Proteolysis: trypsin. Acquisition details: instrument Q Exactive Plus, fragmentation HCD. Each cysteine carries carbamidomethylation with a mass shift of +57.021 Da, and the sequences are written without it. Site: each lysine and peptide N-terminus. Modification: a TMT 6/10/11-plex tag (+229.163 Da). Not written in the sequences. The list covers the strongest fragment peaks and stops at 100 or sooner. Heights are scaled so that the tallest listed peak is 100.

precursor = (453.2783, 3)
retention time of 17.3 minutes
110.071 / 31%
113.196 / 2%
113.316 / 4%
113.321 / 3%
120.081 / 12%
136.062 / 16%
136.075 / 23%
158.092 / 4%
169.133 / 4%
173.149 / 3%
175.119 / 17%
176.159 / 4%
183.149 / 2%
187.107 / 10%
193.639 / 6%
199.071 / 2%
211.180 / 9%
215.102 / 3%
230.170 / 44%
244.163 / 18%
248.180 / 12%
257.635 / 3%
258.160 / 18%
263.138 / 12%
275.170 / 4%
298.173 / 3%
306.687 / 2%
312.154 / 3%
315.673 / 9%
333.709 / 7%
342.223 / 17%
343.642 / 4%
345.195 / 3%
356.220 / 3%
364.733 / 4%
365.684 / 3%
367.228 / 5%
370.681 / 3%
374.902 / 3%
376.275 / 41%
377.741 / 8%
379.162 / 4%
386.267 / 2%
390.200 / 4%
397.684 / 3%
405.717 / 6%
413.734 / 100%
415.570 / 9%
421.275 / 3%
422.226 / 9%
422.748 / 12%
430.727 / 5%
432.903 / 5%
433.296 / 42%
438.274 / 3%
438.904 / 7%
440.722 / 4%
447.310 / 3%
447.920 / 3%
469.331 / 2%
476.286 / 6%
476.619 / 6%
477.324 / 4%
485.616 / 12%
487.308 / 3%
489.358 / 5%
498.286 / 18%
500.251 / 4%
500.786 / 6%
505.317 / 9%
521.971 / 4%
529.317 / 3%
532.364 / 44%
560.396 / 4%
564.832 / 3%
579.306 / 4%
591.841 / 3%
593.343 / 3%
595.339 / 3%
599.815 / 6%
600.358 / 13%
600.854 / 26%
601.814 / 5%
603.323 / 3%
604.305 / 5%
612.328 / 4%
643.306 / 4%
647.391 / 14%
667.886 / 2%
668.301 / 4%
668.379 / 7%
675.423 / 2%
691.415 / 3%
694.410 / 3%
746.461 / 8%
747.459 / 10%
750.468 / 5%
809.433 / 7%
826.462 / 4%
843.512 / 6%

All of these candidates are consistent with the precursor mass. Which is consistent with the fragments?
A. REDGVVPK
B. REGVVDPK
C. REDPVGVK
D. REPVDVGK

Option D.

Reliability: 99%
Fragment annotation:
| m/z | ion |
|---|---|
| 193.639 | b1^2 |
| 230.170 | cleaved tag |
| 258.160 | b2^2 |
| 298.173 | b3-17^2 |
| 306.687 | b3^2 |
| 312.154 | int PVD |
| 356.220 | b4^2 |
| 376.275 | y1 |
| 386.267 | b1 |
| 413.734 | b5^2 |
| 433.296 | y2 |
| 498.286 | b2-17 |
| 532.364 | y3 |
| 595.339 | b3-17 |
| 647.391 | y4 |
| 694.410 | b4-17 |
| 746.461 | y5 |
| 809.433 | b5-17 |
| 826.462 | b5 |
| 843.512 | y6 |